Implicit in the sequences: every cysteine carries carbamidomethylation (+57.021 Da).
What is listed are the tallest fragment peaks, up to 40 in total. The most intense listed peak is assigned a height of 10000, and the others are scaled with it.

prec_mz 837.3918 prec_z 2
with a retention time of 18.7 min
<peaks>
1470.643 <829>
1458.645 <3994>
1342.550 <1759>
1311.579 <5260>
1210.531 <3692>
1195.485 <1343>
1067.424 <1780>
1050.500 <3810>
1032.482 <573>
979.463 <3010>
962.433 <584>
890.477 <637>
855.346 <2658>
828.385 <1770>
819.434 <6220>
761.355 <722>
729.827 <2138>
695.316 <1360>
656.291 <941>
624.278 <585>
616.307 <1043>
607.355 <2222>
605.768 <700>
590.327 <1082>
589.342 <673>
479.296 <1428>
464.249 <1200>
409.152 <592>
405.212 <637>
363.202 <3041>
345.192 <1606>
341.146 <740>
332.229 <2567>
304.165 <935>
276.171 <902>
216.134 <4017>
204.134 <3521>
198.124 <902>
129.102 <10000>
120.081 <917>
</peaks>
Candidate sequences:
- SKFTCACPDQFKGK: 99%
Modifications: only the fixed ones
Chemical formula: C72H112N20O22S2
Monoisotopic mass: 1672.7701 Da
Neutral mass: 1672.769 Da
Annotated peaks:
<peaks>
1470.643 <829> <b(12)>
1458.645 <3994> <y(12)>
1342.550 <1759> <b(11)>
1311.579 <5260> <y(11)>
1210.531 <3692> <y(10)>
1195.485 <1343> <b(10)>
1067.424 <1780> <b(9)>
1050.500 <3810> <y(9)>
1032.482 <573> <y(9)-H2O>
979.463 <3010> <y(8)>
962.433 <584> <y(8)-NH3>
890.477 <637> <n/a>
855.346 <2658> <b(7)>
828.385 <1770> <p-H2O++>
819.434 <6220> <y(7)>
761.355 <722> <n/a>
729.827 <2138> <y(12)++>
695.316 <1360> <b(6)>
656.291 <941> <y(11)++>
624.278 <585> <b(5)>
616.307 <1043> <internal PDQFK>
607.355 <2222> <y(5)>
605.768 <700> <y(10)++>
590.327 <1082> <y(5)-NH3>
589.342 <673> <n/a>
479.296 <1428> <y(4)>
464.249 <1200> <b(4)>
409.152 <592> <internal FTC>
405.212 <637> <n/a>
363.202 <3041> <b(3)>
345.192 <1606> <b(3)-H2O>
341.146 <740> <internal PDQ>
332.229 <2567> <y(3)>
304.165 <935> <n/a>
276.171 <902> <internal KF>
216.134 <4017> <b(2)>
204.134 <3521> <y(2)>
198.124 <902> <b(2)-H2O>
129.102 <10000> <y(1)-H2O>
120.081 <917> <immonium F>
</peaks>

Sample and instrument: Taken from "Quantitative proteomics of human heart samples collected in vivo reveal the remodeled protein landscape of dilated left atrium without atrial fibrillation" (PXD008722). The sample was sourced from Homo sapiens. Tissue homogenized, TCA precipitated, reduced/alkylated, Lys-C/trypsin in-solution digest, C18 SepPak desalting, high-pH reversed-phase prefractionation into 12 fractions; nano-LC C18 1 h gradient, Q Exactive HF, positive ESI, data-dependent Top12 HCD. Conditions of this sample: material: right atrium biopsy; clinical group: mitral valve regurgitation; fraction: 11. The peptides result from digestion with trypsin. Fragmentation by HCD.